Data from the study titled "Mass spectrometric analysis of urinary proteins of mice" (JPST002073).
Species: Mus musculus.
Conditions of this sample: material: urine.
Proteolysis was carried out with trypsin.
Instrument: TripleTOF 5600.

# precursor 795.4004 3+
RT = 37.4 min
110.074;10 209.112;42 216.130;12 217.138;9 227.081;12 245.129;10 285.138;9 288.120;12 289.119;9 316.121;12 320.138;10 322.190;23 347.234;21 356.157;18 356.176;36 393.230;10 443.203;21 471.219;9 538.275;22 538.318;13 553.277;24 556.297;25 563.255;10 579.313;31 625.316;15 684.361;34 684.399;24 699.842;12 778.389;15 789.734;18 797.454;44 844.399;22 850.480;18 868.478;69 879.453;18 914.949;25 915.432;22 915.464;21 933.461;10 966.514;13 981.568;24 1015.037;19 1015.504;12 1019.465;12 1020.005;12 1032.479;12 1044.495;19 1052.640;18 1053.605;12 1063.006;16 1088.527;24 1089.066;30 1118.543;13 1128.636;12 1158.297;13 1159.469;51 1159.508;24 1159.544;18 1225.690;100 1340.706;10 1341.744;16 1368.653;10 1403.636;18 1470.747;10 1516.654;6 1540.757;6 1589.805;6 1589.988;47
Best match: AHFSISNSAEDPFIAIHAESKI (98%)
Modifications: none
Theoretical neutral mass: 2383.1808 Da
Precursor error: -0.6 ppm
Intensity explained: 50%
Source protein: Alpha-amylase 1 (Amy1, P00687)
Position in protein: 490-511
Precursor neutral mass: 2383.179 Da
Order not shown by the fragments: A1-F3, S6-S8, H17-E19, K21-I22
Fragment matches: 110.07 Imm-H; 245.13 internal-PF; 288.12 internal-SAE; 322.19 internal-AIH; 347.23 y_3; 356.18 b_3; 443.20 b_4; 538.28 b_5-18; 556.30 b_5; 625.32 b_6-18; 684.36 y_6; 789.73 precursor-17^3; 797.45 y_7; 844.40 b_8; 850.48 y_8-18; 868.48 y_8; 914.95 y_17^2; 915.43 b_9; 981.57 y_9; 1044.50 b_10; 1063.01 b_20^2; 1118.54 b_21-17^2; 1128.64 y_10; 1159.51 b_11; 1225.69 y_11; 1340.71 y_12; 1403.64 b_13